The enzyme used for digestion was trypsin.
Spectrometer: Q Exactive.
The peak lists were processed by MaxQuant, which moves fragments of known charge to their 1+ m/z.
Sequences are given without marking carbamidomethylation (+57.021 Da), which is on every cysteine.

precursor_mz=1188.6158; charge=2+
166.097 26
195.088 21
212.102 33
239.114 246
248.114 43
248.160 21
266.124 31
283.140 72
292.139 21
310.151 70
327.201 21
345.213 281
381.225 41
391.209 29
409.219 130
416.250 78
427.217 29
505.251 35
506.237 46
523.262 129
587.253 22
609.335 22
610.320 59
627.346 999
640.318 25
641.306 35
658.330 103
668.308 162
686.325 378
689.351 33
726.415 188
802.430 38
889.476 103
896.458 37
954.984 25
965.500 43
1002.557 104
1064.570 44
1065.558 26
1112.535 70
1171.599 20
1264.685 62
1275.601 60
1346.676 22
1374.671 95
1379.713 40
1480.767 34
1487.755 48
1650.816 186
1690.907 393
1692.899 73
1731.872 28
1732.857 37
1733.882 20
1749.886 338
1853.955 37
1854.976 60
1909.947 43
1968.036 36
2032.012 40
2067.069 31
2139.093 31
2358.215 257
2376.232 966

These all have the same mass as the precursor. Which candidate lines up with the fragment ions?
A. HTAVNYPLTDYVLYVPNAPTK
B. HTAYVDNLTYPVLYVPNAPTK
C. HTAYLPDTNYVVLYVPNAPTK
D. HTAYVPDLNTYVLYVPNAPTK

A - HTAVNYPLTDYVLYVPNAPTK. How many b and y ions match? 26 for A, 16 for B, 16 for C and 18 for D.

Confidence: high
Matched peaks: 212.102 [PN internal]; 239.114 [b2]; 248.160 [y2]; 283.140 [PNA internal]; 292.139 [b3-H2O]; 310.151 [b3]; 327.201 [y3-H2O]; 345.213 [y3]; 381.225 [a4]; 391.209 [b4-H2O]; 409.219 [b4]; 416.250 [y4]; 427.217 [PLTD internal]; 505.251 [b5-H2O]; 506.237 [b5-NH3]; 523.262 [b5]; 609.335 [y6-H2O]; 610.320 [y6-NH3]; 627.346 [y6]; 658.330 [a6]; 668.308 [b6-H2O]; 686.325 [b6]; 689.351 [PLTDYV internal]; 726.415 [y7]; 889.476 [y8]; 896.458 [b8]; 1002.557 [y9]; 1112.535 [b10]; 1264.685 [y11]; 1275.601 [b11]; 1346.676 [a12]; 1374.671 [b12]; 1379.713 [y12]; 1480.767 [y13]; 1487.755 [b13]; 1650.816 [b14]; 1690.907 [y15]; 1731.872 [b15-H2O]; 1732.857 [b15-NH3]; 1749.886 [b15]; 1853.955 [y16]; 2032.012 [b18]; 2067.069 [y18]; 2376.232 [p]